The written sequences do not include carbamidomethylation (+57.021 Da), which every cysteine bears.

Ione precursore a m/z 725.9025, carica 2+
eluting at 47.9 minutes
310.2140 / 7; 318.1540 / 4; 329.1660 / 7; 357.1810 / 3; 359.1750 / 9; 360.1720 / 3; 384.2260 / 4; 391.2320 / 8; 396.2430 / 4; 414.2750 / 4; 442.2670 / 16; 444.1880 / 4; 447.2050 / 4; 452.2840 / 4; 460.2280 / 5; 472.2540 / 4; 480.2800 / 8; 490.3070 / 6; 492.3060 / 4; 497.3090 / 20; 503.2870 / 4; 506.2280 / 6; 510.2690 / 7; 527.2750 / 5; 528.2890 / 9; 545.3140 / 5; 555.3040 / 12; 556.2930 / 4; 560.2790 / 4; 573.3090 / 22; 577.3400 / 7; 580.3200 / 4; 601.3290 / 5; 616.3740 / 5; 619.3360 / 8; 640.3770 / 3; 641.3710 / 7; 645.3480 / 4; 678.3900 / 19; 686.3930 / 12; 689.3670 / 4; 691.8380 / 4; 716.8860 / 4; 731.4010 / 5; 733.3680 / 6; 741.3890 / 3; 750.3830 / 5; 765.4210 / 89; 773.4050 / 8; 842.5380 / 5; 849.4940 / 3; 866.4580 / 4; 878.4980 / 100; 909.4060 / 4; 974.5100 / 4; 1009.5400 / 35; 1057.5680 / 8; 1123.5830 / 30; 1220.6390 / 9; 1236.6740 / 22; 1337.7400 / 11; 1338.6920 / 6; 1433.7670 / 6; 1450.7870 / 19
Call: LTLNMISTSVMIK [very strong, 99%]
Mods: none; Formula: C63H115N15O19S2; Theoretical neutral mass: 1449.7935 Da; Error: -2.1 ppm; Backbone bonds with an ion: 8 of 12; Species: Flavobacterium johnsoniae; Neutral mass: 1449.790 Da; Order taken from the database: L1-T2, V10-K13
Ions assigned: 878.4980 y8, 765.4210 y7, 1009.5400 y9, 1123.5830 y10, 1236.6740 y11, 573.3090 b5, 678.3900 y6, 442.2670 b4, 686.3930 b6, 359.1750 int(LNM), 310.2140 b3-H2O, 577.3400 y5, 490.3070 y4, 545.3140 a5, 414.2750 a4

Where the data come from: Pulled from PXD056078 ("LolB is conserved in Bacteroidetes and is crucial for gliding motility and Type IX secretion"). The biological material was derived from Flavobacterium johnsoniae. Protease: trypsin. Measured on timsTOF Pro.